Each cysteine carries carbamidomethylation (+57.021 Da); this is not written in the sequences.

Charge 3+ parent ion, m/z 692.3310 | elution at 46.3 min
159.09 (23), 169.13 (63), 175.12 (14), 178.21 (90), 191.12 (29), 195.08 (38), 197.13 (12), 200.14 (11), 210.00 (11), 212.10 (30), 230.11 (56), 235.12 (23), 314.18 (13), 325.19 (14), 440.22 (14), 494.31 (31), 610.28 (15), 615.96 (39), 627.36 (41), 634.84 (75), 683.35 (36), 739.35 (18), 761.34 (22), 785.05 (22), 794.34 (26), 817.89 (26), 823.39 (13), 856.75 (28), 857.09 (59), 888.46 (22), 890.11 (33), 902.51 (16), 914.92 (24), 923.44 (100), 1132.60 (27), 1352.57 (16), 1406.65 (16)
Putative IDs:
1. TQPNLDNCPFHEQPHLK | high, 90%
Modifications: only the fixed ones; Elemental formula: C90H135N27O28S; Calculated monoisotopic mass: 2073.9691 Da; Bonds covered: 7 of 16; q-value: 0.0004; Observed mass: 2073.971 Da; Residues the ladder does not order: T1-Q2, P3-N4, N7-C8, P9-F10, H11-Q13, P14-K17
Fragment matches:
212.10 → b2-H2O
230.11 → b2
325.19 → PNL internal
494.31 → y4
615.96 → y15+++
761.34 → y12++
817.89 → y13++
888.46 → y7
914.92 → y15-NH3++
923.44 → y15++
1132.60 → y9
1406.65 → y11

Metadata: Sample source (organism): Macaca mulatta. Conditions of this sample: material: depleted plasma; health: cortical injury of primary motor cortex; time: 14 days after injury (before second infusion). Proteins were proteolysed with trypsin. Mass spectrometer Orbitrap Fusion Lumos, fragmentation HCD.